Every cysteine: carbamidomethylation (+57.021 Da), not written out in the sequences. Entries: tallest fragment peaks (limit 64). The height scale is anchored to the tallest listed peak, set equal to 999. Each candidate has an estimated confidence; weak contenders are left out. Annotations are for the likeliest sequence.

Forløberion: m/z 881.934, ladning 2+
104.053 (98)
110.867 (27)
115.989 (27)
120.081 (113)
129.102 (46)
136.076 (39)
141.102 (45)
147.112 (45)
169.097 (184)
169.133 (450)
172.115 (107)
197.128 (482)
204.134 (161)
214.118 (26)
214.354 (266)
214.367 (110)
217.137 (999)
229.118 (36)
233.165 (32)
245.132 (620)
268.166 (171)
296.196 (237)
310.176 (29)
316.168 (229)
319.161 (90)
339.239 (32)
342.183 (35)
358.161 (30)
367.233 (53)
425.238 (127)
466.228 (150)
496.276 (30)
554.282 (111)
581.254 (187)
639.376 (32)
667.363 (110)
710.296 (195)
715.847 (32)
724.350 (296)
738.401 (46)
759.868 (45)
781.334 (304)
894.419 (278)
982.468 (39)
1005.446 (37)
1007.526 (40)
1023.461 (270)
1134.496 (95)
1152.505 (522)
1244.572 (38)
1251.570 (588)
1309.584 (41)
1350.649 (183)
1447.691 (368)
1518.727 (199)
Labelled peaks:
147.112	y1
204.134	y2
319.161	y3
466.228	y4
581.254	y5
710.296	y6
781.334	y7
894.419	y8
1023.461	y9
1152.505	y10
1251.570	y11
1350.649	y12
1447.691	y13
724.350	y13++
1518.727	y14
759.868	y14++
245.132	b2
316.168	b3
129.102	y1-H2O
1005.446	y9-H2O
1134.496	y10-H2O
217.137	a2
141.102	internal AP-CO
169.097	internal AP
169.133	internal PV-CO
197.128	internal PV
229.118	internal VE
268.166	internal APV
296.196	internal PVV
358.161	internal VEE
367.233	internal APVV
425.238	internal PVVE
554.282	internal PVVEE
667.363	internal PVVEEL
104.053	M immonium
120.081	F immonium
Best hit: MIAPVVEELAEDFDGK (high, 99%)
Molecular formula: C78H123N17O27S | Monoisotopic mass: 1761.8495 Da | Cleavages seen: 14 of 15 | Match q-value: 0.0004 | Precursor neutral mass: 1761.853 Da | Order not shown by the fragments: M1-I2

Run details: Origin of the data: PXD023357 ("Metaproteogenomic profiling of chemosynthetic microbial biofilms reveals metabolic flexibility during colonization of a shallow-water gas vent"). Metaproteogenomic study of filamentous chemosynthetic microbial biofilms at a shallow-water CO2/H2S gas vent, comparing a young biofilm (grown 4 days on glass slides) with an established filament community on rocks. One sample of each stage was analysed by label-free metaproteomics, with metagenomes used for protein identification. Conditions of this sample: organism: microbial mat metagenome (Epsilon- and Gammaproteobacteria); material: filamentous microbial biofilm; setting: shallow-water marine gas vent, about 3 m depth; extract: total protein, Laemmli buffer and urea, in-gel trypsin digest; method: label-free nanoLC-MS/MS, C18, Q Exactive HF, data-dependent acquisition. The peptides come from proteins digested with trypsin.